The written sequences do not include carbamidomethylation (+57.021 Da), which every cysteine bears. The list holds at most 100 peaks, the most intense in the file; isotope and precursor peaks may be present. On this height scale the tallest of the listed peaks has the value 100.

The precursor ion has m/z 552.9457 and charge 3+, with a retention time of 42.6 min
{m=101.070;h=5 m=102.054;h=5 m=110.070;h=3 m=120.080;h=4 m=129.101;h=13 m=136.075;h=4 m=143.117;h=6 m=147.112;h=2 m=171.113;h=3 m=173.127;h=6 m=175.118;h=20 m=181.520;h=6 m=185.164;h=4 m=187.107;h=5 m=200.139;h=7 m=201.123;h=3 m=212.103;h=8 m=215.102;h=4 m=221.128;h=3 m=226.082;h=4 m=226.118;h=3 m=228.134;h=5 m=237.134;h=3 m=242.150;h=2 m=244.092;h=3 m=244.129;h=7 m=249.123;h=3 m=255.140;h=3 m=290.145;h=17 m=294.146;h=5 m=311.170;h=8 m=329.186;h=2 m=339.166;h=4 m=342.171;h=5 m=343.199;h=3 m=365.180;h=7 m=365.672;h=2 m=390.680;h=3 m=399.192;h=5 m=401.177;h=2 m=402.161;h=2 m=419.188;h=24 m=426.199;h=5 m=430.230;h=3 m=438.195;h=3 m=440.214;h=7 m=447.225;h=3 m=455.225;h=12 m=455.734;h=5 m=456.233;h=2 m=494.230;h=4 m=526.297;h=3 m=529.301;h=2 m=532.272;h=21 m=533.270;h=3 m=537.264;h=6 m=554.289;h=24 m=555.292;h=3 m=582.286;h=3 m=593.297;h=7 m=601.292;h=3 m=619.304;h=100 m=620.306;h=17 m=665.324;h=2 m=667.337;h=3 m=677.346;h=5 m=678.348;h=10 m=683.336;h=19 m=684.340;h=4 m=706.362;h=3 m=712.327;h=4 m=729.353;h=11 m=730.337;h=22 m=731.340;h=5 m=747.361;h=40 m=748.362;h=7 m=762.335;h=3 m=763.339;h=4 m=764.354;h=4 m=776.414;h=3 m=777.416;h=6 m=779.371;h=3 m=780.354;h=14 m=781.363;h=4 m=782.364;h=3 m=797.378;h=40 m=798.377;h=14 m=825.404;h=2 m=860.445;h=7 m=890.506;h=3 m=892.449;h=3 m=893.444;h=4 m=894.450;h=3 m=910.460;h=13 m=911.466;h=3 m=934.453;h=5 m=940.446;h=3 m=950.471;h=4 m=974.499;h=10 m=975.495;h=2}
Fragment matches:
m/z 175.118: y1 +R
m/z 290.145: y2 +D
m/z 419.188: y3 +E
m/z 532.272: y4 +I
m/z 619.304: y5 +S
m/z 747.361: y6 +Q
m/z 860.445: y7 +L
m/z 244.129: b2 +KD
m/z 455.225: b4 +PN
m/z 683.336: b6 +VE
m/z 342.171: b6++
m/z 797.378: b7 +N
m/z 399.192: b7++
m/z 910.460: b8 +L
m/z 455.734: b8++
m/z 401.177: y3-H2O
m/z 402.161: y3-NH3
m/z 601.292: y5-H2O
m/z 729.353: y6-H2O
m/z 730.337: y6-NH3
m/z 365.180: y6-H2O++
m/z 365.672: y6-NH3++
m/z 226.118: b2-H2O
m/z 438.195: b4-NH3
m/z 537.264: b5-NH3
m/z 665.324: b6-H2O
m/z 779.371: b7-H2O
m/z 780.354: b7-NH3
m/z 390.680: b7-NH3++
m/z 892.449: b8-H2O
m/z 447.225: b8-NH3++
m/z 173.127: int. SI-CO
m/z 200.139: int. NL-CO
m/z 201.123: int. SI
m/z 212.103: int. PN
m/z 226.082: int. EN-H2O
m/z 228.134: int. NL
m/z 242.150: int. LQ
m/z 244.092: int. EN
m/z 311.170: int. PNV
m/z 426.199: int. DPNV
m/z 440.214: int. PNVE
m/z 667.337: int. PNVENL
m/z 101.070: imm. Q
m/z 102.054: imm. E
m/z 456.233: b8++ 13C
m/z 533.270: y4 13C
m/z 620.306: y5 13C
m/z 684.340: b6 13C
m/z 731.340: y6-NH3 13C
m/z 748.362: y6 13C
m/z 781.363: b7-NH3 13C
m/z 782.364: b7-NH3 13C2
m/z 798.377: b7 13C
m/z 911.466: b8 13C
Call: KDPNVENLQSIEDR (confidence 99%)
Modified residues: none; Elemental formula: C68H113N21O27; Calculated mass: 1655.8115 Da; Precursor error: +2.3 ppm; Cleavages seen: 10 of 13; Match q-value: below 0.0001; Protein: Succinate dehydrogenase [ubiquinone] iron-sulfur subunit, mitochondrial (TGME49_215280, A0A125YH79); Taxon: Toxoplasma gondii; Measured neutral mass: 1655.815 Da; Stretches of unproven order: K1-D2, P3-N4, V5-E6

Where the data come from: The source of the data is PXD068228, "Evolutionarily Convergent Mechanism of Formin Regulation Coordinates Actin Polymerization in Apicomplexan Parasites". The sample material stems from Toxoplasma gondii ME49. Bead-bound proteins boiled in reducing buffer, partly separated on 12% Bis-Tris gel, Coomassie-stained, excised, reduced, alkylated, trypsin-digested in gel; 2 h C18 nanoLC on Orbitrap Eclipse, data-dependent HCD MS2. Experimental condition: strain: ME49; extract: in-gel tryptic digest. Digestion protease: trypsin. Acquisition instrument: Orbitrap Eclipse.